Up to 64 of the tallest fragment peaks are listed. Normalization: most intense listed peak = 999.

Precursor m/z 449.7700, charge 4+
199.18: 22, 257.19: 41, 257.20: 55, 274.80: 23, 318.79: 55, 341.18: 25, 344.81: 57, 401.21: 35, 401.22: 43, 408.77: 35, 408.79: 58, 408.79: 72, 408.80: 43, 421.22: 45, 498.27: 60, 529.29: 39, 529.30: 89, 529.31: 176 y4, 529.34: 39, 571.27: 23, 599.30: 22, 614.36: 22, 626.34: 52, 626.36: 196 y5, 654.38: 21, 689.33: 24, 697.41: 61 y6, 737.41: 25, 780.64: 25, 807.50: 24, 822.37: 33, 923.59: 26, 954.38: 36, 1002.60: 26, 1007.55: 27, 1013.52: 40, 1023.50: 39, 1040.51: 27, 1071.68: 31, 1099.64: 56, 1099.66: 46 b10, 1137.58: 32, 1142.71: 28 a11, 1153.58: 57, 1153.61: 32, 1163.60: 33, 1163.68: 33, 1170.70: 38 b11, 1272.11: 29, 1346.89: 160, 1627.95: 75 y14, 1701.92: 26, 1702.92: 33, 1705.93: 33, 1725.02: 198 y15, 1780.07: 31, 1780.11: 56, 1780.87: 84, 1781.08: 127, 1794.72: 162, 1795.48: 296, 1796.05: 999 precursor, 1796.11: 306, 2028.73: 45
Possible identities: {"APSTM(+15.99)KIKIIAPPERK": "90%"}
Mods: oxidation on M5
Theoretical neutral mass: 1795.0390 Da
Backbone bonds with an ion: 5 of 15
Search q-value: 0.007
Observed mass: 1795.051 Da

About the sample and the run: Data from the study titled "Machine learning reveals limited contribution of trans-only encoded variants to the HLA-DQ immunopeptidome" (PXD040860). Biological source: Homo sapiens. Sample conditions: run type: fraction series; strain: IHW09084; material: HLA-homozygous B lymphoblastoid cells; medium: RPMI with 15% fetal bovine serum and sodium pyruvate; extract: HLA-DQ-bound peptides (SPVL3 antibody affinity eluate); fraction: RP-HPLC fraction 20. Measurement was carried out with no protease digestion. Instrument = TripleTOF 5600.